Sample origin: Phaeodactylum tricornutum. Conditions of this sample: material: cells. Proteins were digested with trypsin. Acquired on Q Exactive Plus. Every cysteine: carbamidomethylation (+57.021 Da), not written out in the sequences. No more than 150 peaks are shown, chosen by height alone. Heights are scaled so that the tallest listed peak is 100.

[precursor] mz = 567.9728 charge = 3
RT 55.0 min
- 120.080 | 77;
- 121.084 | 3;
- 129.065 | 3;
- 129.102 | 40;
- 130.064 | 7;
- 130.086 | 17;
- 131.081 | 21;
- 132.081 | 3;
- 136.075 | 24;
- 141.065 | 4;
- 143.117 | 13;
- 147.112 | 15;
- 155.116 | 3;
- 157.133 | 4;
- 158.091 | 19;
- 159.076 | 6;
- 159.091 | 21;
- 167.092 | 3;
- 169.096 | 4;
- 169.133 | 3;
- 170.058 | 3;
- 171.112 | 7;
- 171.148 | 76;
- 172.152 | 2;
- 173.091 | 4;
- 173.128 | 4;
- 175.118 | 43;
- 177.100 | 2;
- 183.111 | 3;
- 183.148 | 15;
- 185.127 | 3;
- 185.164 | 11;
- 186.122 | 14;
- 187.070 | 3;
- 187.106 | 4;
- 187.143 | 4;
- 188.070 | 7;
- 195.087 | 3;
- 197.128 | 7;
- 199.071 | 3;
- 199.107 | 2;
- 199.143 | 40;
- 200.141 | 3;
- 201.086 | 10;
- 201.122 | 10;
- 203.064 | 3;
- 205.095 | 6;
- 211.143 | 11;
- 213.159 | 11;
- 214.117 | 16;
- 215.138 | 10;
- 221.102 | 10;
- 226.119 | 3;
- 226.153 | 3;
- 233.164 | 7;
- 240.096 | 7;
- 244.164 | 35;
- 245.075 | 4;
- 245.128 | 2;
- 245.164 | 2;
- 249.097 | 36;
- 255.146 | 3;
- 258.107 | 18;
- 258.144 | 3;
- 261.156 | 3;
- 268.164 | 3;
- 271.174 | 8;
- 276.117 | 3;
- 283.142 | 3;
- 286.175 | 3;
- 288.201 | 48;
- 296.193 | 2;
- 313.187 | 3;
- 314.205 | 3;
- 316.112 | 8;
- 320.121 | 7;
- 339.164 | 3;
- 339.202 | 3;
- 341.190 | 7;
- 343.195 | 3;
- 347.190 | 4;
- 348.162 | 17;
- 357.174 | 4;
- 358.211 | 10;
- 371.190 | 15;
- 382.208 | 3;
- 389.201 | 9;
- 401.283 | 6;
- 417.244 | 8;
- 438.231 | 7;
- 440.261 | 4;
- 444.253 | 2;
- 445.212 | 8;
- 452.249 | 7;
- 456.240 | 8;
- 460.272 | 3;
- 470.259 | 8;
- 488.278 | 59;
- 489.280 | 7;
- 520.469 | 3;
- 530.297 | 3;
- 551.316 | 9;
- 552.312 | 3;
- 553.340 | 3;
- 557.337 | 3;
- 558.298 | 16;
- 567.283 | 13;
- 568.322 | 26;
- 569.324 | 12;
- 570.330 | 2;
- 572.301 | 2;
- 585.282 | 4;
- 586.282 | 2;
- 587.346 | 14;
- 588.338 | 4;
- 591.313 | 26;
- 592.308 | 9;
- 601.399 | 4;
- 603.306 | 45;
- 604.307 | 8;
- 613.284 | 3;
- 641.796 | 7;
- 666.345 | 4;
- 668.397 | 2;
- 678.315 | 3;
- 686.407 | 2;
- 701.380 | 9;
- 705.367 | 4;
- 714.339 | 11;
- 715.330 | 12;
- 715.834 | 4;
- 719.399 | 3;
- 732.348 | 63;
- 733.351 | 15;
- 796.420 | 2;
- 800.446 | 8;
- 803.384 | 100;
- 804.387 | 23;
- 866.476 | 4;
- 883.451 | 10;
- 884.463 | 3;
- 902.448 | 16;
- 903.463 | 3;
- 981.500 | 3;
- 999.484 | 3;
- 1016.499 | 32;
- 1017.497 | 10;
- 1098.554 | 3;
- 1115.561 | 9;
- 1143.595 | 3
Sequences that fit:
1. VVSSTLVNVAEDAELR | 99%
Calculated mass: 1700.8945 Da; Error: +1.2 ppm; Share of listed intensity explained: 51%; Backbone bonds with an ion: 12 of 15; Precursor neutral mass: 1700.897 Da
What each peak is:
  175.118 y1
  288.201 y2
  417.244 y3
  488.278 y4
  603.306 y5
  732.348 y6
  803.384 y7
  902.448 y8
  1016.499 y9
  1115.561 y10
  199.143 b2
  286.175 b3
  686.407 b7
  800.446 b8
  158.091 y1-NH3
  271.174 y2-NH3
  714.339 y6-H2O
  268.164 b3-H2O
  456.240 b5-H2O
  668.397 b7-H2O
  171.148 a2
  143.117 internal-VA-CO
  159.076 internal-DA-CO
  169.096 internal-VS-H2O
  171.112 internal-VA
  173.091 internal-AE-CO
  185.164 internal-LV-CO
  186.122 internal-VN-CO
  187.070 internal-DA
  187.106 internal-VS
  187.143 internal-TL-CO
  197.128 internal-TL-H2O
  201.086 internal-AE
  213.159 internal-LV
  214.117 internal-VN
  215.138 internal-TL
  245.075 internal-ED
  258.107 internal-SST-H2O
  276.117 internal-SST
  296.193 internal-TLV-H2O
  313.187 internal-VNV
  314.205 internal-TLV
  316.112 internal-AED
  389.201 internal-SSTL
  172.152 a2 iso1
  489.280 y4 iso1
  604.307 y5 iso1
  733.351 y6 iso1
  804.387 y7 iso1
  1017.497 y9 iso1